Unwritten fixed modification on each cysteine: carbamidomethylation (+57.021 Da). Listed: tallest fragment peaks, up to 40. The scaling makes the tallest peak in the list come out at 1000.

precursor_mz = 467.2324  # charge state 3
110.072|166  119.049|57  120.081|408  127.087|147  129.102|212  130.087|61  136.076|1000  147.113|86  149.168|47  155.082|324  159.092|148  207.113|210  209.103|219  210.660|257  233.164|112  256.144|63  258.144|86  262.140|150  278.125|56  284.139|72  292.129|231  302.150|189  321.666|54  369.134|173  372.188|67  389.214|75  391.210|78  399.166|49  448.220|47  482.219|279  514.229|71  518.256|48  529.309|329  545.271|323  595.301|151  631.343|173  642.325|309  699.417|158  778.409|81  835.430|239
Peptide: AHCLLYPPWDK (0.99)
Mods: only the fixed ones
Molecular formula: C66H94N16O16S
Mass error: -0.1 ppm
Explained intensity: 51%
Bond coverage: 9 of 10
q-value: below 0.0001
Termini: one end was not made by the enzyme
Order not fixed by the main ion series: A1-H2
Identified fragments: 136.076 [immonium Y] | 545.271 [y4] | 642.325 [y5] | 482.219 [b4] | 209.103 [b2] | 129.102 [y1-H2O] | 369.134 [b3] | 110.072 [immonium H] | 595.301 [b5] | 262.140 [y2] | 159.092 [immonium W] | 147.113 [y1] | 284.139 [internal-PW] | 256.144 [internal-PW-CO] | 130.087 [y1-NH3] | 321.666 [y5(2+)] | 399.166 [internal-PWD] | 448.220 [y3]

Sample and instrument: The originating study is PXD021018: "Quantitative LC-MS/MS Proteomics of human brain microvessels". Species of origin: Homo sapiens. Recorded for this sample: material: brain microvessels; extract: tryptic peptides (FASP). Proteins were digested with trypsin. Instrument: Q Exactive HF; fragmentation: HCD.